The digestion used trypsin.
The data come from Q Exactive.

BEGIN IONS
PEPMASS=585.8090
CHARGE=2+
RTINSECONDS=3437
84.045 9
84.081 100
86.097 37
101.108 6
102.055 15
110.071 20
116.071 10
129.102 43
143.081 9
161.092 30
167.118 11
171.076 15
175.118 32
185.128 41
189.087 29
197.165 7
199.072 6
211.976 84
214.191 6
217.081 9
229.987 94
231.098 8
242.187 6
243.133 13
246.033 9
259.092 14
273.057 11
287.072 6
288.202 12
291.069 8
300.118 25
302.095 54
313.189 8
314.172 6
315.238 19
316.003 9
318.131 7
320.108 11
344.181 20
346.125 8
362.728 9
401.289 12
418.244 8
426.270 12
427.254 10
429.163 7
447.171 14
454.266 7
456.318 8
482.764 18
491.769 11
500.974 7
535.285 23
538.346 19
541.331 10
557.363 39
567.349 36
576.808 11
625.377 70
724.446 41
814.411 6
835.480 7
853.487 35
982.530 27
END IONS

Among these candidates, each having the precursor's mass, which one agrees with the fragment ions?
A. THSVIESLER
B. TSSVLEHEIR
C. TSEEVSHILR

TSEEVSHILR, candidate C. Match counts for b and y ions: 2 for A, 6 for B and 15 for C.

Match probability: 99%
Matched peaks:
625.377,y5
724.446,y6
86.097,immonium L/I
853.487,y7
175.118,y1
161.092,a2
189.087,b2
982.530,y8
300.118,b3-H2O
535.285,y9 2+
110.071,immonium H
538.346,y4
482.764,y8-H2O 2+
102.055,immonium E
171.076,b2-H2O
447.171,b4
259.092,EE internal
288.202,y2
401.289,y3
491.769,y8 2+
576.808,precursor-H2O 2+
362.728,y6 2+
84.045,immonium E-H2O
217.081,SE internal
418.244,y7-H2O 2+
231.098,EE-CO internal
346.125,SEE internal
313.189,y5 2+
318.131,b3
835.480,y7-H2O
429.163,b4-H2O
199.072,SE-H2O internal